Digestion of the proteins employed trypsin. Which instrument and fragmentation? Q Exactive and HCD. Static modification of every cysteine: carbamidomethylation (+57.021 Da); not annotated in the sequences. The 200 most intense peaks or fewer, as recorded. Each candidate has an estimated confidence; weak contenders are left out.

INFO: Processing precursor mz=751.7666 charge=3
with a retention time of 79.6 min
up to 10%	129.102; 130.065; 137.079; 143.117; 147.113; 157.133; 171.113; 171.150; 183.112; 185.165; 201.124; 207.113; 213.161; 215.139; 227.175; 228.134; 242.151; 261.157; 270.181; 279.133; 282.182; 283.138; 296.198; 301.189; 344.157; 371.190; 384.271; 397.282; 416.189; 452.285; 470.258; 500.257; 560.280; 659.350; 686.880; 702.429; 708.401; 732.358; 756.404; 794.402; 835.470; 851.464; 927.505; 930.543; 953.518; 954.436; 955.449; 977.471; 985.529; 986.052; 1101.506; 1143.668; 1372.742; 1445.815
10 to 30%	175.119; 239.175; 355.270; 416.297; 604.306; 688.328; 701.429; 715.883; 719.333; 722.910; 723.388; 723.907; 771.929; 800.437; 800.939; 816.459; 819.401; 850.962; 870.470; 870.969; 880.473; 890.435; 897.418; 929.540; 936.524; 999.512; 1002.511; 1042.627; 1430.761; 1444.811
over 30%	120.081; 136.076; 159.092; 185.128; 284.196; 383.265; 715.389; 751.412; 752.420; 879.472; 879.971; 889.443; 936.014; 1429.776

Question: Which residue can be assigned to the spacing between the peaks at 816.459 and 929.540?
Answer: The observed gap, 113.081, agrees with the residue mass of leucine or isoleucine (L/I), 113.084.

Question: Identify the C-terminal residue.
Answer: R = arginine.

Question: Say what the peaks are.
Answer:
- 175.12: y1 +R
- 416.30: y3 +KL
- 701.43: y6 +AVD
- 816.46: y7 +D
- 929.54: y8 +I
- 1042.63: y9 +L
- 1143.67: y10 +T
- 1372.74: y13 +GGD
- 686.88: y13++
- 715.39: y14++ +G
- 771.93: y15++ +L
- 800.44: y16++ +G
- 850.96: y17++ +T
- 879.47: y18++ +G
- 936.01: y19++ +I
- 185.13: b2 +LA
- 284.20: b3 +V
- 383.27: b4 +V
- 870.47: y18-H2O++
- 927.51: y19-NH3++
- 157.13: a2
- 355.27: a4
- 143.12: int(AV-CO)
- 171.11: int(AV)
- 185.17: int(VI-CO)
- 213.16: int(VI)
- 215.14: int(TL)
- 227.18: int(LI)
- 228.13: int(GLG)
- 270.18: int(AVV)
- 384.27: b4 13C
- 702.43: y6 13C
- 800.94: y16++ 13C
- 851.46: y17++ 13C
- 870.97: y18-H2O++ 13C
- 879.97: y18++ 13C
- 880.47: y18++ 13C2
- 930.54: y8 13C
- 936.52: y19++ 13C

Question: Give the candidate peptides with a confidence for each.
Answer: LAVVIGTGLGGGDTLIDAVDKLR
Confidence: 99%

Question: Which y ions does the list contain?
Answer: y1, y3, y6, y7, y8, y9, y10, y13, y14, y15, y16, y17, y18 and y19.

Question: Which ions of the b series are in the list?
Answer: b2, b3 and b4.

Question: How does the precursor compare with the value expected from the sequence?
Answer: The calculated value is m/z 751.7653, and the resulting error is +1.8 ppm.